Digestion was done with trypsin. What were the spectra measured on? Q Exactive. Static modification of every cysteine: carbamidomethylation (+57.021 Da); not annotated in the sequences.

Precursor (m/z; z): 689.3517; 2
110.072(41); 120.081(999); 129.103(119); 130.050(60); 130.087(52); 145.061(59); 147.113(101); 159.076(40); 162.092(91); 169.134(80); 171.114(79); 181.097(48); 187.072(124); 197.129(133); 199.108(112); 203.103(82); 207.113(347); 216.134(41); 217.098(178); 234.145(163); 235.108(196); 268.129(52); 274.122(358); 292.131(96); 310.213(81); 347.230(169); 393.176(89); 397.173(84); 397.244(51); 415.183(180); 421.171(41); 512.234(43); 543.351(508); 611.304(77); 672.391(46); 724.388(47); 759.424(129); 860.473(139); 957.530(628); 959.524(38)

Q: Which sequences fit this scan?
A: FSGEPTSEPVLSK 0.99

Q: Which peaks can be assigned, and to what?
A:
- y1+ +K, 147.113
- y2+ +S, 234.145
- y3+ +L, 347.230
- y5+ +PV, 543.351
- y6+ +E, 672.391
- y7+ +S, 759.424
- y8+ +T, 860.473
- y9+ +P, 957.530
- b2+ +FS, 235.108
- b3+ +G, 292.131
- b4+ +E, 421.171
- y1-H2O+, 129.103
- y1-NH3+, 130.087
- y2-H2O+, 216.134
- b2-H2O+, 217.098
- b3-H2O+, 274.122
- a2+, 207.113
- a4+, 393.176
- int. SG, 145.061
- int. GE-CO, 159.076
- int. PV-CO, 169.134
- int. PT-CO, 171.114
- int. PT-H2O, 181.097
- int. GE, 187.072
- int. PV, 197.129
- int. PT, 199.108
- int. PVL, 310.213
- int. PVLS, 397.244
- int. EPTS, 415.183
- int. PTSEP, 512.234
- int. PTSEPV, 611.304
- imm. F, 120.081

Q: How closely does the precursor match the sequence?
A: Error +4.7 ppm vs. calculated m/z 689.3485.